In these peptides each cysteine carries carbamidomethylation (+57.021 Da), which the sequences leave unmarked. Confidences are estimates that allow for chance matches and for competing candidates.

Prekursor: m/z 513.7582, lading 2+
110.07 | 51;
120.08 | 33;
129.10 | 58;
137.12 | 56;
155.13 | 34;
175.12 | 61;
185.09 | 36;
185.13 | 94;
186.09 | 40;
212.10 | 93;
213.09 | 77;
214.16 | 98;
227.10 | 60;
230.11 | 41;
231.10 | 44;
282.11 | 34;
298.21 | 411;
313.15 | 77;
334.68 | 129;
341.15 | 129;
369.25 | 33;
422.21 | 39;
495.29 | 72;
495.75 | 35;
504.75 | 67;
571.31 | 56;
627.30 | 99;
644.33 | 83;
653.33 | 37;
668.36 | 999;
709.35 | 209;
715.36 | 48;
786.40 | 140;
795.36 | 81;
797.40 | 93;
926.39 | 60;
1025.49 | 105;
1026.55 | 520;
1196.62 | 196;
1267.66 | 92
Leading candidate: AGTEPSDAIR[Label:13C(6)15N(4)]
Confidence: confident
Close rivals: -
Mods: a heavy SILAC label on R10 | Share of listed intensity explained: 50% | Source protein: Pachytene checkpoint protein 2 homolog (TRIP13, Q15645) | Organism: Homo sapiens | Neutral mass: 1025.502 Da
Peak identities: {"y1": 185.13, "y2": 298.21, "y3": 369.25, "y5": 571.31, "y6": 668.36, "y6^2": 334.68, "y7": 797.40, "b3": 230.11, "b3-H2O": 212.10, "b4-H2O": 341.15, "prec-H2O^2": 504.75, "PS internal": 185.09, "TE-H2O internal": 213.09, "EP internal": 227.10, "TE internal": 231.10}

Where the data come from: Species of origin: Homo sapiens. Recorded for this sample: strain: Jurkat T cells with heavy-labelled Raji B cells; material: PD-1-OST affinity-purified complexes from cell lysate; extract: Strep-Tactin affinity purification. Enzyme: trypsin. Mass spectrometer: Orbitrap Fusion Lumos. Multiply charged fragments may be listed at their singly charged m/z, since the data were charge-deconvoluted.